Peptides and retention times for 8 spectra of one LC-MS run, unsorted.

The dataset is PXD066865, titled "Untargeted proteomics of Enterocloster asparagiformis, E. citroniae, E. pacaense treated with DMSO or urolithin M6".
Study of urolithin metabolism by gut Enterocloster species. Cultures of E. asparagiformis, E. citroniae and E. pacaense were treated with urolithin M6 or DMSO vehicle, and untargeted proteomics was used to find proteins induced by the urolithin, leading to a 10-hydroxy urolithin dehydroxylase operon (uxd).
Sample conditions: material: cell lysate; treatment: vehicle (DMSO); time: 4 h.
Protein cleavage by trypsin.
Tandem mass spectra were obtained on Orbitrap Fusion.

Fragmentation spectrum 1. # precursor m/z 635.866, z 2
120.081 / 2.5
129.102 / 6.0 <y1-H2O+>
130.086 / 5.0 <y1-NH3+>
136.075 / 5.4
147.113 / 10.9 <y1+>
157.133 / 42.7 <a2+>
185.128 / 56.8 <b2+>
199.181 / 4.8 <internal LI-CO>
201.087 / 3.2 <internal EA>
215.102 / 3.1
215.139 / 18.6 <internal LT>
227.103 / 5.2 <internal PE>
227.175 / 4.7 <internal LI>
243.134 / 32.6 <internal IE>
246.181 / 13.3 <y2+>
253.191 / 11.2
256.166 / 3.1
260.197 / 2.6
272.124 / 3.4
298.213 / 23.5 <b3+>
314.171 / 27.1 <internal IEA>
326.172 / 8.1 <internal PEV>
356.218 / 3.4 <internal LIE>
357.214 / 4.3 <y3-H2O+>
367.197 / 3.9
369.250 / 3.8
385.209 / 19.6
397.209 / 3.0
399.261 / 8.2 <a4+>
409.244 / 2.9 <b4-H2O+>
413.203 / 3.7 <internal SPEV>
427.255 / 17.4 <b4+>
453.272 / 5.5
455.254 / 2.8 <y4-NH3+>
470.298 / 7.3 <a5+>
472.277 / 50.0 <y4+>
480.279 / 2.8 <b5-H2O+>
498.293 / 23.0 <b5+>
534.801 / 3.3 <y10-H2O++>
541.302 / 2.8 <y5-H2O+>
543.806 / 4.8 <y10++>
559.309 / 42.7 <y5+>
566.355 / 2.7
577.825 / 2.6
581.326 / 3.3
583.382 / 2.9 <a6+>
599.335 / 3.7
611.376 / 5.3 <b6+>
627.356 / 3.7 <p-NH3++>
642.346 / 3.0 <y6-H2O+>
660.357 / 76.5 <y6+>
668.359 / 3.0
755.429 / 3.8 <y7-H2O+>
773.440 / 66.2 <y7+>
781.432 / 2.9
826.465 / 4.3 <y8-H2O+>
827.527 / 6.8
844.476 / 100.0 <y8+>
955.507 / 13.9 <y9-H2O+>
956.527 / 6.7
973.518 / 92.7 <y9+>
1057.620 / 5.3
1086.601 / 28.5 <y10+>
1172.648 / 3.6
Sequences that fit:
1. ALIEALTSPEVK	99%
Retention time: 97.4 min

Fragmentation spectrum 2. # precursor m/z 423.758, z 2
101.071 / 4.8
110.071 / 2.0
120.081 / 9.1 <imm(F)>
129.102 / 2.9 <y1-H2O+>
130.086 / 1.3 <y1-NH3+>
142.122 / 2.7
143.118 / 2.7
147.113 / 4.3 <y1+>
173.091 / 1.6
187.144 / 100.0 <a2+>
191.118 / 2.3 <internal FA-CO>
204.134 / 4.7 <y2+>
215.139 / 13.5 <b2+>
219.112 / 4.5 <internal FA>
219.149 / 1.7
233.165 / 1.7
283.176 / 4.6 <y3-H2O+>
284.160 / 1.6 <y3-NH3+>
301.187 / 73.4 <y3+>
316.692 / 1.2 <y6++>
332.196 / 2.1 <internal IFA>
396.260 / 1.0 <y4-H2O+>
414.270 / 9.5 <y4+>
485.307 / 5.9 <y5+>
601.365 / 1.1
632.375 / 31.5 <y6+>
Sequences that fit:
1. TIFALPGK	99%
Retention time: 89.3 min

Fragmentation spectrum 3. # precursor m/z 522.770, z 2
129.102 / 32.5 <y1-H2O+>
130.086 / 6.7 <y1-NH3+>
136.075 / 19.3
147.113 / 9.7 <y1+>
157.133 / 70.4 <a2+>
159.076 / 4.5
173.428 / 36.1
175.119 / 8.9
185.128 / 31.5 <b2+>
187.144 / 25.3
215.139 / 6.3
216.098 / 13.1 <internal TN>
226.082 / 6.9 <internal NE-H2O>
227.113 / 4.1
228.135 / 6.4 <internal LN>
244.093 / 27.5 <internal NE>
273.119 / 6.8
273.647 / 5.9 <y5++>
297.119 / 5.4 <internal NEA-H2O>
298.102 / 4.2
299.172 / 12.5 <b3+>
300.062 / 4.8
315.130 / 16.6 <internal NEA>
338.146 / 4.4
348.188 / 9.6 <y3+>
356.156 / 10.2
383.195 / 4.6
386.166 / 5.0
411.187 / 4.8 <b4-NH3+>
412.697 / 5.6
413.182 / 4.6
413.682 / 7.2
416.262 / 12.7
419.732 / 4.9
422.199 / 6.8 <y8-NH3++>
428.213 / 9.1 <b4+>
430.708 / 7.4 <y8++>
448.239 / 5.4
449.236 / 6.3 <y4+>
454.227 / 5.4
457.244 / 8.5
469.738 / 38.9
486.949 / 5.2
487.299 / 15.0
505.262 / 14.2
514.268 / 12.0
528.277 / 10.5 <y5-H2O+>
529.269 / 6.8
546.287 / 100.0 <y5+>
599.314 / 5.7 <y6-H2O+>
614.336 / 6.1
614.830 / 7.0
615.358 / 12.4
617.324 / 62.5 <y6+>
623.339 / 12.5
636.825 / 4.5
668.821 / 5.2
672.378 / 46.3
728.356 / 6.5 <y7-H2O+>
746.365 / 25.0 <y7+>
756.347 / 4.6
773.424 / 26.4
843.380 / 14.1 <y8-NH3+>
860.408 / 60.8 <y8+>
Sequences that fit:
1. ALNEAPTNSK	99%
Looks chimeric with: GGGTTGQAGAIR (2+, m/z 523.27): 175.119 is y1+ | 273.119 is b4+ | 416.262 is y4+ | 487.299 is y5+ | 615.358 is y6+ | 672.378 is y7+ | 773.424 is y8+
Retention time: 31.3 min

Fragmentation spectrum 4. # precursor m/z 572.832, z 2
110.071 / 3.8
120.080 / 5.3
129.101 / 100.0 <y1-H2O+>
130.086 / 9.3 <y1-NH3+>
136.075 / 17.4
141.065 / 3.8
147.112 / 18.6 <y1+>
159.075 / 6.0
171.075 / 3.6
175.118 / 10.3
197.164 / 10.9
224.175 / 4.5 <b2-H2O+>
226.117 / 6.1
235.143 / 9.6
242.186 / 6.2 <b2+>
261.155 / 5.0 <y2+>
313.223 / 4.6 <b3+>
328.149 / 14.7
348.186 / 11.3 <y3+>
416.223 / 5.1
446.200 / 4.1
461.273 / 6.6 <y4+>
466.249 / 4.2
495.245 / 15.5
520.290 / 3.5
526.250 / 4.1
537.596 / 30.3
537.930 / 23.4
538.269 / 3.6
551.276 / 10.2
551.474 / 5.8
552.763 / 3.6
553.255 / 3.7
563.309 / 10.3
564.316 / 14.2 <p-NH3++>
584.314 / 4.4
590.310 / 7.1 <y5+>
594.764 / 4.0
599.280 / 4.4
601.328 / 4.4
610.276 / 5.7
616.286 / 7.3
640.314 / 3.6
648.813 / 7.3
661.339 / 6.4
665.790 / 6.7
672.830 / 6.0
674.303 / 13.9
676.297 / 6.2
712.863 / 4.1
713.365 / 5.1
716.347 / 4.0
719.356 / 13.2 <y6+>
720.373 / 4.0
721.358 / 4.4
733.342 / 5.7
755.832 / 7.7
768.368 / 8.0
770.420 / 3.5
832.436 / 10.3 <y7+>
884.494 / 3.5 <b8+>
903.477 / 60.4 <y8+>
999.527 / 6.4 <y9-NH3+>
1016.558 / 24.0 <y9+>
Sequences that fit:
1. KIALEELSNK	99%
Retention time: 61.8 min

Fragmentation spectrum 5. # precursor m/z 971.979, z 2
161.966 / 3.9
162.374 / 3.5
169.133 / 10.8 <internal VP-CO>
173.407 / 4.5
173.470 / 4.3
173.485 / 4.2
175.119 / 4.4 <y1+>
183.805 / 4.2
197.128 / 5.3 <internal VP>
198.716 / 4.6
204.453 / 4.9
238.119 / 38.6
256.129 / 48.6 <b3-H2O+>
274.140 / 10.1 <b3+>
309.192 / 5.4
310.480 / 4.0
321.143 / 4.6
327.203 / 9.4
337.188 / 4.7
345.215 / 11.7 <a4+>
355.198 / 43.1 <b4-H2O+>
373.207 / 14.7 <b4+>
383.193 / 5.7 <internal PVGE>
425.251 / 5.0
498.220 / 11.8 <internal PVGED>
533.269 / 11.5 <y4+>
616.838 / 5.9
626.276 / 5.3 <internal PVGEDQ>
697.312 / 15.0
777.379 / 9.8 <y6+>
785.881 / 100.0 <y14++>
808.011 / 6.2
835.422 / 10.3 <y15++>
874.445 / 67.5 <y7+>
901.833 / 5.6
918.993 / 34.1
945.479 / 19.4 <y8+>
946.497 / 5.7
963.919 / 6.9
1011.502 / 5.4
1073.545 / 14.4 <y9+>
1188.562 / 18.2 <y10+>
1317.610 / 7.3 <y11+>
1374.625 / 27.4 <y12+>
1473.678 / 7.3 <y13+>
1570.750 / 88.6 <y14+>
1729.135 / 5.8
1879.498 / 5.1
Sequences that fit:
1. ATTVPVGEDQAPMIEQTR	99%
Retention time: 82.6 min

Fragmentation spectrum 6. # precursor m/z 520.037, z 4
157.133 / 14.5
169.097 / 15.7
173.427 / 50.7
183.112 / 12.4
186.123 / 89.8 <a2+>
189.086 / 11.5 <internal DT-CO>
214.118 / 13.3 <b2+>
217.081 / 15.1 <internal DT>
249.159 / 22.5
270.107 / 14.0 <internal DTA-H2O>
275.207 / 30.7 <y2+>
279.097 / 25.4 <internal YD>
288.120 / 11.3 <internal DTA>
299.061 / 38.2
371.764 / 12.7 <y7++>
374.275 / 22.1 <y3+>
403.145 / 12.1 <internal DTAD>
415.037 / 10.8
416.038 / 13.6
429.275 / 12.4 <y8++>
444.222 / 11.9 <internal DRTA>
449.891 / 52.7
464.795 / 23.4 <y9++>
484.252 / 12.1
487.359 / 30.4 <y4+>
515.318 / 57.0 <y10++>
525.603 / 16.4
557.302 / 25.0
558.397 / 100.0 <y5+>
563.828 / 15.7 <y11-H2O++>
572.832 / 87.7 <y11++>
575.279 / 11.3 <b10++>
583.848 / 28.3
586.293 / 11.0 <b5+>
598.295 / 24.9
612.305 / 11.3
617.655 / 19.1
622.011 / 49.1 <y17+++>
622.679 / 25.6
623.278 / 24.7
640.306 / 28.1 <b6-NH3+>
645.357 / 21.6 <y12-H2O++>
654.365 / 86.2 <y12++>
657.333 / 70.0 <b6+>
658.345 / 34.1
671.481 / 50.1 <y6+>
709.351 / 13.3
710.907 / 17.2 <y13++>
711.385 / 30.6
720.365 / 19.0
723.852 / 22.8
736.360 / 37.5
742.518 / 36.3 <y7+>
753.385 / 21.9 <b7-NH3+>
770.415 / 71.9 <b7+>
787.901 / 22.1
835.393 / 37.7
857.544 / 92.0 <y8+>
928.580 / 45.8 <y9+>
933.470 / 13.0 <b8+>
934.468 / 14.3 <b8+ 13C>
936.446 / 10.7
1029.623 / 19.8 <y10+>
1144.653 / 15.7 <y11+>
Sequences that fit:
1. NVDRTALYDTADAIALVKK	99%
Retention time: 99.2 min

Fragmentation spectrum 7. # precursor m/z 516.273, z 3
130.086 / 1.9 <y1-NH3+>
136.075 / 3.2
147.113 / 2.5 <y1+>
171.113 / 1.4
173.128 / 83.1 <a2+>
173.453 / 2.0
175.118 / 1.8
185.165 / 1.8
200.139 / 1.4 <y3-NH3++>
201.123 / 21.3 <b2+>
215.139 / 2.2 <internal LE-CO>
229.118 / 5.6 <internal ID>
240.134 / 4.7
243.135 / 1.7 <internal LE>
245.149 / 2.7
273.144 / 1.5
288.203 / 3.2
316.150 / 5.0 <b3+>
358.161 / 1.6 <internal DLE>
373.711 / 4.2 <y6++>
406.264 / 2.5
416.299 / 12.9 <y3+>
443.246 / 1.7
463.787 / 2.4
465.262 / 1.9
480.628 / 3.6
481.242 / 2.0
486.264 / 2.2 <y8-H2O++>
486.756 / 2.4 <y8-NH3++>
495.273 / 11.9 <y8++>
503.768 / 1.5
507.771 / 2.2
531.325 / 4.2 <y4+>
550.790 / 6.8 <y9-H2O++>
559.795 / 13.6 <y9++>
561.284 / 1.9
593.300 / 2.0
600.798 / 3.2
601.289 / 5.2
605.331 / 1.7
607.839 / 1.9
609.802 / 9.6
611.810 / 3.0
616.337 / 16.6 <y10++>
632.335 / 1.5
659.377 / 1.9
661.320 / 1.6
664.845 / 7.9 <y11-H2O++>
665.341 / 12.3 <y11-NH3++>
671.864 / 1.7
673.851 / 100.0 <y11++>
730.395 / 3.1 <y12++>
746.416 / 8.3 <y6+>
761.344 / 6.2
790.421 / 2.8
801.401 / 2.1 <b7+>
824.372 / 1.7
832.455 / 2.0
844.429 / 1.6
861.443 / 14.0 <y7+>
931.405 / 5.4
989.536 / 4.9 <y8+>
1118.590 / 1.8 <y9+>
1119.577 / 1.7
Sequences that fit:
1. SIDLEKDSQDLRK	99%
Retention time: 58.9 min

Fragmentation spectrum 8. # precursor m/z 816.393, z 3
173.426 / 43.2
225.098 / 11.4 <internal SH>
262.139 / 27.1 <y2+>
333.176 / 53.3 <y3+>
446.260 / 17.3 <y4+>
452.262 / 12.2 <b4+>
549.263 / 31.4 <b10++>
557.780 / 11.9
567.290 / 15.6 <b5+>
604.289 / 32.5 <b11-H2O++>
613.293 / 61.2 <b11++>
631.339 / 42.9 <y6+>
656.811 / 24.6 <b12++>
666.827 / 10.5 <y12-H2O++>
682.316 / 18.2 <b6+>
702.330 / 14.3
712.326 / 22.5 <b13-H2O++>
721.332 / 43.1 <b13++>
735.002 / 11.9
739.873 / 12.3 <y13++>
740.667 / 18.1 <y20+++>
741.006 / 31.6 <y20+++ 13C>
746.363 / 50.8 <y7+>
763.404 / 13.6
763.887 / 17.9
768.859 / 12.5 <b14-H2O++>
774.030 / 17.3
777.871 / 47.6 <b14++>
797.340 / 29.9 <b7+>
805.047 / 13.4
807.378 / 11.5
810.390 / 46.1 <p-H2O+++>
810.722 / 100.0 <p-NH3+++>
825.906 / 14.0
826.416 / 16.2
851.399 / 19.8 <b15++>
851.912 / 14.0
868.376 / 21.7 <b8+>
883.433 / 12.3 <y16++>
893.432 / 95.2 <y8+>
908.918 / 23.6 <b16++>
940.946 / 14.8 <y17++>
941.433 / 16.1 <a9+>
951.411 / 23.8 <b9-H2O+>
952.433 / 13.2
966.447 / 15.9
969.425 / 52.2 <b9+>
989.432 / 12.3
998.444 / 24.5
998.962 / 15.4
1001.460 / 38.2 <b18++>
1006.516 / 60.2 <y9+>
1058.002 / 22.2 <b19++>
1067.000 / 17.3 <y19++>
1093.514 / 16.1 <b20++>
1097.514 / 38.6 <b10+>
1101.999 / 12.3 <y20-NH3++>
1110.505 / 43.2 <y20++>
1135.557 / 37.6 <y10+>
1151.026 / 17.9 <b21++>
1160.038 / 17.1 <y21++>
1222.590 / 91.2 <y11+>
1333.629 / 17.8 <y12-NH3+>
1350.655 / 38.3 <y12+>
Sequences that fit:
1. KVSHDDDATKQSELFDNAIADK	99%
Retention time: 70.5 min